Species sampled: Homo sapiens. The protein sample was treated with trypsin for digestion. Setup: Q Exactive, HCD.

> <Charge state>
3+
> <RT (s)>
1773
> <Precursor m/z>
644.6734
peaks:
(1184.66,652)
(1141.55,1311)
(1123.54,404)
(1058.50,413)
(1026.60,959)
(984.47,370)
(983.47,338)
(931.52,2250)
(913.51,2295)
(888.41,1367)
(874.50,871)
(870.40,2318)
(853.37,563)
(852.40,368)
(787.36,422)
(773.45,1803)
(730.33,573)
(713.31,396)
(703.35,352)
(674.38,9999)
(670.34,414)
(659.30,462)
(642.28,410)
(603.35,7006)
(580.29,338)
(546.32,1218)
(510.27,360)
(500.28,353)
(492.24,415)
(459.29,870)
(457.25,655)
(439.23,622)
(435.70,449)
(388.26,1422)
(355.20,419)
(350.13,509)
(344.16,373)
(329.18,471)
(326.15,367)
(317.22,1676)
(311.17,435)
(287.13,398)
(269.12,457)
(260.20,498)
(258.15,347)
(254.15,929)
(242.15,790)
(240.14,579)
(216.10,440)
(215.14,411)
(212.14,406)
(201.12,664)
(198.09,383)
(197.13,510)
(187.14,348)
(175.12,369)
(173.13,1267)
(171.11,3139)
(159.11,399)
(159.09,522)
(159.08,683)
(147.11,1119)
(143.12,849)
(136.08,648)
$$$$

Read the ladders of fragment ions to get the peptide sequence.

A precursor at m/z 644.6734 with charge 3+ means a neutral mass of 1930.998 Da.

y ions: C-terminus first, starting mass water plus a proton (19.018):
y1 147.11: +128.09 = K
y2 260.20: +113.09 = L/I
y3 317.22: +57.02 = G
y4 388.26: +71.04 = A
y5 459.29: +71.03 = A
y6 546.32: +87.03 = S
y7 603.35: +57.03 = G
y8 674.38: +71.03 = A
y9 773.45: +99.07 = V
y10 874.50: +101.05 = T
y11 931.52: +57.02 = G
Step from the final y ion to the whole peptide (MH+): 1000.49 = a gap, left open

b series, N-terminal end first, starting from the mass of a proton (1.007):
b2 171.11: +170.10 = a gap that may be A + V, or G + L/I (this step gives no order)
b3 242.15: +71.04 = A
b4 329.18: +87.03 = S
b 659.30: +330.12 = a gap, left open
b 730.33: +71.03 = A
b 787.36: +57.03 = G
b 888.41: +101.05 = T
b 1058.50: +170.09 = a gap that may be A + V, or G + L/I (this step gives no order)

Given the precursor mass, the b ion at 888.41 and the y ion at 931.52 break bonds that are 113.08 apart: L/I

Putting the steps together: [gap 170.10]AS[gap 330.12]AGTLGTVAGSAAGLK. This is not a full sequence. L is written for L/I.

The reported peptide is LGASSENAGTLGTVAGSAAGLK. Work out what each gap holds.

170.10 Da is LG, whose residues add up to 170.106.
330.12 Da is SEN, whose residues add up to 330.118.
Calculated mass 1930.996 Da; observed 1930.998 Da.

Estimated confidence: 99%
Labelled peaks: y1 = 147.11, y2 = 260.20, y3 = 317.22, y3(2+) = 159.11, y4 = 388.26, y5 = 459.29, y6 = 546.32, y7 = 603.35, y8 = 674.38, y9 = 773.45, y10 = 874.50, y11 = 931.52, b2 = 171.11, b3 = 242.15, b4 = 329.18, b7 = 659.30, b8 = 730.33, b9 = 787.36, b10 = 888.41, b12 = 1058.50, y11-H2O = 913.51, y12-H2O = 1026.60, y14-H2O = 1184.66, b4-H2O = 311.17, b7-NH3 = 642.28, b8-NH3 = 713.31, b10-H2O = 870.40, b11-H2O = 983.47, b11-NH3 = 984.47, b13-H2O = 1141.55, a2 = 143.12, internal AS = 159.08, internal TV-CO = 173.13, internal TL-CO = 187.14, internal TL-H2O = 197.13, internal GAS-H2O = 198.09, internal TV = 201.12, internal TL = 215.14, internal GAS = 216.10, internal GTV-H2O = 240.14, internal GTV = 258.15, internal AGSA = 287.13, internal NAGT = 344.16